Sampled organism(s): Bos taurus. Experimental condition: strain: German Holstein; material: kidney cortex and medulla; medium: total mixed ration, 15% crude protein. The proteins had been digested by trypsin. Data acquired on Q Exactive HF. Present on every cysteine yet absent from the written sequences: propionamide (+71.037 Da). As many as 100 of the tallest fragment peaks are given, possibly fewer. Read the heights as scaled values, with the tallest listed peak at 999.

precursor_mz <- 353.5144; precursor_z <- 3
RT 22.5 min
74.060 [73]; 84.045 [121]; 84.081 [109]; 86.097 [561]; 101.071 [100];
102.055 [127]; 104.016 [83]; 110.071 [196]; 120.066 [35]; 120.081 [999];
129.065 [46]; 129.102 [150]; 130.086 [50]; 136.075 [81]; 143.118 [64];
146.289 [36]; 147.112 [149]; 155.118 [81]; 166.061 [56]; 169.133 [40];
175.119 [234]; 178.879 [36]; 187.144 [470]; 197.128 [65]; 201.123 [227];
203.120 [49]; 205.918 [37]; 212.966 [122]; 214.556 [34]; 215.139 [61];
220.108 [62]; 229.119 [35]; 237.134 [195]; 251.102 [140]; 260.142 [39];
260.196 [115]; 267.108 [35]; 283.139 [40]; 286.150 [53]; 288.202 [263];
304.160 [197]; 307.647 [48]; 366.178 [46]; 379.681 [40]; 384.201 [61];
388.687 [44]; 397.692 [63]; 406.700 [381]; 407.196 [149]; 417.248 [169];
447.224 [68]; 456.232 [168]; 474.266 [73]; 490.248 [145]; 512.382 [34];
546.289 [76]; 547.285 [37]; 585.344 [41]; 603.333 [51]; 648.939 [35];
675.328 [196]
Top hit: FVHEEIER
Reliability: 99%
Modified residues: none; Molecular formula: C47H71N13O15; Calculated mass: 1057.5193 Da; Explained intensity: 52%; Bonds covered: 7 of 7; Taxon: Bos taurus
Matched peaks:
ion	m/z
y_1	175.119
y_2	304.160
y_3	417.248
y_4	546.289
y_5	675.328
y_6++	406.700
y_7++	456.232
b_3	384.201
y_2-H2O	286.150
y_6-H2O++	397.692
y_7-H2O++	447.224
internal-VH	237.134
internal-HE	267.108
internal-VHE	366.178
immonium E-H2O	84.045
immonium L/I	86.097
immonium E	102.055
immonium H	110.071
immonium F	120.081